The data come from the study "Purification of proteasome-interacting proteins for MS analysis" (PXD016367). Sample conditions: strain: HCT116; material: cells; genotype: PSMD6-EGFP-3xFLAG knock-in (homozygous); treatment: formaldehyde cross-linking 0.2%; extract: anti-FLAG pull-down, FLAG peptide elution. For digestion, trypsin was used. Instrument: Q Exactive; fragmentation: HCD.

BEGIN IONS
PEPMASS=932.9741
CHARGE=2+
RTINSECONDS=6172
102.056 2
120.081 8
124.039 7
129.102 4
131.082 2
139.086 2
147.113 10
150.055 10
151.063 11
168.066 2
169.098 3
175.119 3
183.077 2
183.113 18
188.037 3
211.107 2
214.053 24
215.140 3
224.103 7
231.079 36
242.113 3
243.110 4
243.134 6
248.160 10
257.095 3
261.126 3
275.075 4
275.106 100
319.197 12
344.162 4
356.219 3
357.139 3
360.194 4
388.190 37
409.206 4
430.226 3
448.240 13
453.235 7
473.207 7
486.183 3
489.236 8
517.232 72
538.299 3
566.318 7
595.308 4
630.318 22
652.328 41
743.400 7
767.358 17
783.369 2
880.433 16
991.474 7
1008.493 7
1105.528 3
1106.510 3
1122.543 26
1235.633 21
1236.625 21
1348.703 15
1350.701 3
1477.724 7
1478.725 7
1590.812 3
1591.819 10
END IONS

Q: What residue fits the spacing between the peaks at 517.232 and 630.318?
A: The gap comes to 113.086. The residue that fits is leucine or isoleucine (L/I), residue mass 113.084.

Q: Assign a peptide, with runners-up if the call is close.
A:
  (+26.02)-TM(+15.99)LELLNQLDGFEATK (confidence 90%)

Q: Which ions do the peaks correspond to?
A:
  147.113 y1
  248.160 y2
  319.197 y3
  448.240 y4
  595.308 y5
  652.328 y6
  767.358 y7
  880.433 y8
  1008.493 y9
  1122.543 y10
  1235.633 y11
  1348.703 y12
  275.106 b2
  388.190 b3
  517.232 b4
  630.318 b5
  743.400 b6
  129.102 y1-H2O
  430.226 y4-H2O
  991.474 y9-NH3
  211.107 b2-CH4SO
  257.095 b2-H2O
  453.235 b4-CH4SO
  566.318 b5-CH4SO
  360.194 a3
  489.236 a4
  215.140 internal-LE-CO
  243.110 internal-NQ
  243.134 internal-LE
  261.126 internal-M(+15.99)L
  356.219 internal-LEL
  102.056 E immonium
  120.081 F immonium